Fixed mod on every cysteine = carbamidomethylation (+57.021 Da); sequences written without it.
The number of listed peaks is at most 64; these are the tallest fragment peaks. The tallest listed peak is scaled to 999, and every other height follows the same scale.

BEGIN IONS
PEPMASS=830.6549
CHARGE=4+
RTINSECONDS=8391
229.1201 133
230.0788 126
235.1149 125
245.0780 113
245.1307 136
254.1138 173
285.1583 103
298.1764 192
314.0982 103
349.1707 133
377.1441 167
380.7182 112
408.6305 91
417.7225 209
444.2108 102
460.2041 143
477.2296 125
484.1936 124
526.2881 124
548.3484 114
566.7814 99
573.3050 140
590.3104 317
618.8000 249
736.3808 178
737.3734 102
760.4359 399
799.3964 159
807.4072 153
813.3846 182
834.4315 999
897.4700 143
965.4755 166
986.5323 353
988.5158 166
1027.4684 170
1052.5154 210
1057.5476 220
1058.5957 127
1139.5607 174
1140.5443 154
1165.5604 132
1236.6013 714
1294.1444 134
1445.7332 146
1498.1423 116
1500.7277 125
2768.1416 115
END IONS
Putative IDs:
#1 GSGPALNDTLAGQVNAQFDNLPSSMPFIQSDK 0.90
Chemical formula: C143H223N39O50S; Calculated monoisotopic mass: 3318.5827 Da; Error: +2.4 ppm; Matched intensity: 55%; Bonds covered: 10 of 31; Protein match: Extra-cytoplasmic Solute Receptor (bug, Q1LP56); Position in protein: 219-250; Precursor neutral mass: 3318.590 Da; Residues the ladder does not order: G1-T9, L10-L21, S30-K32
Assigned peaks:
mz,ion
349.1707,y3
477.2296,y4
590.3104,y5
737.3734,y6
834.4315,y7
417.7225,y7^2
965.4755,y8
1052.5154,y9
1139.5607,y10
1236.6013,y11
618.8000,y11^2
813.3846,b9
460.2041,y4-NH3
1445.7332,y13-H2O
1165.5604,b13-NH3
230.0788,internal ND
245.1307,internal PF
285.1583,internal GQV
298.1764,internal LPS
377.1441,internal FDN
444.2108,internal LNDT
573.3050,internal PFIQS

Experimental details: The sample under study is from Cupriavidus metallidurans CH34. Experimental condition: medium: Tris-buffered mineral salt medium with sodium gluconate. The peptides come from proteins digested with trypsin. Instrument used: Orbitrap Exploris 480. Fragmentation used: HCD.